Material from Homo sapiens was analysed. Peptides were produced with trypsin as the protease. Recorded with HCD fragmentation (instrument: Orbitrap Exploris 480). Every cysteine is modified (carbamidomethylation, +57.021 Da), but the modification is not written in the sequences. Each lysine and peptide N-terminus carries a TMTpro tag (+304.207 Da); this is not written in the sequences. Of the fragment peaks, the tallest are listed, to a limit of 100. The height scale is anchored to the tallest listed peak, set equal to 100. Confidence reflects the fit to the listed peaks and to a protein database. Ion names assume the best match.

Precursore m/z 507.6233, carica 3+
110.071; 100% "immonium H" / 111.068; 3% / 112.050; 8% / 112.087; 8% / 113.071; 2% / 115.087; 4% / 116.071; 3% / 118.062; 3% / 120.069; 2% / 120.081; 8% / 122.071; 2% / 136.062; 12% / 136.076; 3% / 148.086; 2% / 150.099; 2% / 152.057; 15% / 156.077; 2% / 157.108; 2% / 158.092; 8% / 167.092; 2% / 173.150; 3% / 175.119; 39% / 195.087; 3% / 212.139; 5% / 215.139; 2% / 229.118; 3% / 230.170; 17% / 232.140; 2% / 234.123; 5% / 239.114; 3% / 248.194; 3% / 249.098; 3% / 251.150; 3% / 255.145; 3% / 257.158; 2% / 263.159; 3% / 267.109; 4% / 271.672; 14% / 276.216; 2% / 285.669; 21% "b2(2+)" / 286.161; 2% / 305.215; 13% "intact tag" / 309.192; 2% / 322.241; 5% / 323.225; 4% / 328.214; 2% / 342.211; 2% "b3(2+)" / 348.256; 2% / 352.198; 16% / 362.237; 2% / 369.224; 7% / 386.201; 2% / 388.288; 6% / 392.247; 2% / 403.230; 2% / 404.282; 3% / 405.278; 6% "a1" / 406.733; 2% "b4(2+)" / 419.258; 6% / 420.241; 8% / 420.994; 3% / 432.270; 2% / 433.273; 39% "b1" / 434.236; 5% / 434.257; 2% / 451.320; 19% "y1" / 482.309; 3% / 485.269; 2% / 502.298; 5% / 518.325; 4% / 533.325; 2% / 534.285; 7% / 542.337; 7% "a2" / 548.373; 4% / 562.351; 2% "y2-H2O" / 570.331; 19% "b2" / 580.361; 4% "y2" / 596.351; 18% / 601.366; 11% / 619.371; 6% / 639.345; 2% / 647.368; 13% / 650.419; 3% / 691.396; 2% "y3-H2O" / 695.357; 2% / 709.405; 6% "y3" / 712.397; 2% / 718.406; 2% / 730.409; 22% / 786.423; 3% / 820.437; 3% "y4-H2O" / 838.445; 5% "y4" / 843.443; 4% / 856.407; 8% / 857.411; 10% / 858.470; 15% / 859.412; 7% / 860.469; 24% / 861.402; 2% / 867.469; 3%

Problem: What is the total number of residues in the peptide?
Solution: The peptide is 7 residues long.

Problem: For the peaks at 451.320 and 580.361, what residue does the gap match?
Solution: The separation is 129.041, consistent with glutamate (E) at residue mass 129.043.

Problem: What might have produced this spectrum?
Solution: QHLEEEK, probability 99%

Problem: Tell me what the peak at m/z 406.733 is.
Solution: The ion at m/z 406.733 is b4(2+), corresponding to the first 4 residues (QHLE), charge 2+.

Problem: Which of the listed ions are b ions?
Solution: b1, b2, b3 and b4.